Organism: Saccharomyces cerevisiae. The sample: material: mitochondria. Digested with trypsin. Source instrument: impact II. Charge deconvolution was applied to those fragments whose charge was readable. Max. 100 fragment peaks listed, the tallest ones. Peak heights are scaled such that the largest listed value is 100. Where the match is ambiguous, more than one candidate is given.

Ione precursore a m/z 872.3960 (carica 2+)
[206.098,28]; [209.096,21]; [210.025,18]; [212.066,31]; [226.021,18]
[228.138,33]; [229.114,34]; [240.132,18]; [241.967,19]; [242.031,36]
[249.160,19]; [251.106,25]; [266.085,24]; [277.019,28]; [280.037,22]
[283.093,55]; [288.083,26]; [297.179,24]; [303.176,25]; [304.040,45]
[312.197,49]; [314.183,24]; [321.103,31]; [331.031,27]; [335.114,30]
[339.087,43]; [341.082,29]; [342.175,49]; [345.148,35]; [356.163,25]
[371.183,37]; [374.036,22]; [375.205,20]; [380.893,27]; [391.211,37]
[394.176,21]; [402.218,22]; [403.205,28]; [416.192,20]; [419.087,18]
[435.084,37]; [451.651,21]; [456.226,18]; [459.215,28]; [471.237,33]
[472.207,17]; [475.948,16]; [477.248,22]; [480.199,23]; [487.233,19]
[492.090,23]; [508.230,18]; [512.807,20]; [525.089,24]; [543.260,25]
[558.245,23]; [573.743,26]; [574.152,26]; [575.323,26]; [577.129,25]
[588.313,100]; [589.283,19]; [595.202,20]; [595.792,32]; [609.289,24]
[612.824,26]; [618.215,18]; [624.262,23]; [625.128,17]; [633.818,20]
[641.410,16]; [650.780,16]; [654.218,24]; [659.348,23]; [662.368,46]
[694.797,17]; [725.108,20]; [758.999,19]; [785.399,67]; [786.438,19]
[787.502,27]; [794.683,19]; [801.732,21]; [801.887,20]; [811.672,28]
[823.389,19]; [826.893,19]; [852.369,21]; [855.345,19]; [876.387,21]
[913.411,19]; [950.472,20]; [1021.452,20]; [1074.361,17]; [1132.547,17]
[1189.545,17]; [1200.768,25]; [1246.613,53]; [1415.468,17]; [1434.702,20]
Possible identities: {"IDETC(+57.02)QIHSASEPEK": "low, 60%", "none of these": "low, 40%"}
Measured neutral mass: 1742.777 Da
Peak assignments:
589.283,y5
229.114,b2
459.215,b4